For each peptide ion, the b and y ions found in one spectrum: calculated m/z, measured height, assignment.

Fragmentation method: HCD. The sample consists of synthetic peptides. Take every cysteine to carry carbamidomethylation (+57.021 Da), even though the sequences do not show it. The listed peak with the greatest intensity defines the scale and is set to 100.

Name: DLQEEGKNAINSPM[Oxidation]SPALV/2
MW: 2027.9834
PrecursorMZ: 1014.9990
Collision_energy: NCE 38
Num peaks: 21
118.086 3 y1
229.118 68 b2
231.170 73 y2
302.207 11 y3
357.177 62 b3
399.260 100 y4
486.219 49 b4
486.292 24 y5
493.233 6 b9++
615.262 27 b5
650.312 10 b12++
672.284 12 b6
730.380 32 y7
800.378 10 b7
817.412 8 y8
914.421 27 b8
957.485 8 y18++
985.458 34 b9
1098.543 15 b10
1212.585 8 b11
1299.618 6 b12

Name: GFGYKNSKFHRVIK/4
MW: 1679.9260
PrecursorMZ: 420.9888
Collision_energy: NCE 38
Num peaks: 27
147.113 100 y1
205.097 47 b2
218.147 4 y5+++
260.197 29 y2
262.119 9 b3
267.169 2 y6+++
277.142 20 b5++
326.716 33 y5++
338.878 2 y8+++
359.265 10 y3
376.893 3 y9+++
400.250 34 y6++
419.591 11 y10+++
464.298 18 y7++
473.945 8 y11+++
492.953 17 y12+++
507.814 34 y8++
515.366 42 y4
553.277 2 b5
564.835 80 y9++
628.883 51 y10++
652.425 82 y5
710.415 3 y11++
799.494 85 y6
927.589 15 y7
1014.621 18 y8
1128.664 14 y9

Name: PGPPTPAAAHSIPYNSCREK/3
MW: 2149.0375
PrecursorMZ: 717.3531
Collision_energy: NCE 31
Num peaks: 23
147.113 11 y1
155.081 40 b2
252.134 9 b3
449.233 12 b10++
450.235 5 b5
492.749 29 b11++
527.243 48 y8++
549.291 4 b12++
583.785 4 y9++
627.301 4 y10++
679.319 5 y5
695.830 4 y11++
760.399 4 b9
793.362 4 y6
850.912 47 y15++
901.436 5 y16++
949.963 66 y17++
956.425 5 y7
998.489 14 y18++
1027.000 32 y19++
1053.478 100 y8
1166.562 9 y9
1253.594 12 y10

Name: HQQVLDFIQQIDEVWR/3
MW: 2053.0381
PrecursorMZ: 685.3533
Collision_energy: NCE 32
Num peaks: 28
175.119 17 y1
247.130 2 b4++
266.125 11 b2
303.672 6 b5++
361.198 24 y2
394.183 9 b3
409.214 2 y6++
434.719 6 b7++
460.267 15 y3
491.261 4 b8++
493.252 26 b4
537.272 2 y8++
555.291 2 b9++
589.309 31 y4
606.336 16 b5
619.320 7 b10++
675.862 1 b11++
704.336 84 y5
721.363 76 b6
817.420 59 y6
868.431 100 b7
945.479 59 y7
981.515 36 b8
1073.537 42 y8
1109.574 12 b9
1186.621 3 y9
1237.632 5 b10
1448.717 1 y11

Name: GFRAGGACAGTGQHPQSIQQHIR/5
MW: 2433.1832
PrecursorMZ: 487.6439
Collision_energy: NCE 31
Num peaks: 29
175.119 24 y1
288.203 9 y2
309.161 16 b7++
341.193 7 y5++
361.198 10 b3
369.540 7 y9+++
389.177 12 b8++
415.227 10 y10+++
425.262 28 y3
432.235 7 b4
476.920 16 y12+++
489.257 14 b5
505.281 8 y8++
510.603 38 y13+++
529.610 73 y14+++
546.278 37 b6
553.320 39 y4
553.807 57 y9++
617.315 100 b7
622.336 23 y10++
681.379 44 y5
714.876 42 y12++
765.400 31 y13++
777.346 24 b8
777.355 24 b16++
793.911 34 y14++
829.430 10 y15++
881.495 18 y7
1106.607 35 y9

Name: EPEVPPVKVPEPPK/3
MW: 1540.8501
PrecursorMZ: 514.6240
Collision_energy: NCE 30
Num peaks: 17
147.113 3 y1
171.113 1 y3++
227.103 2 b2
244.166 4 y2
284.160 3 y5++
341.218 23 y3
397.742 1 y7++
495.803 13 y9++
544.329 100 y10++
567.314 8 y5
593.863 3 y11++
658.385 2 y12++
666.382 3 y6
794.477 3 y7
893.545 2 y8
990.598 6 y9
1087.651 1 y10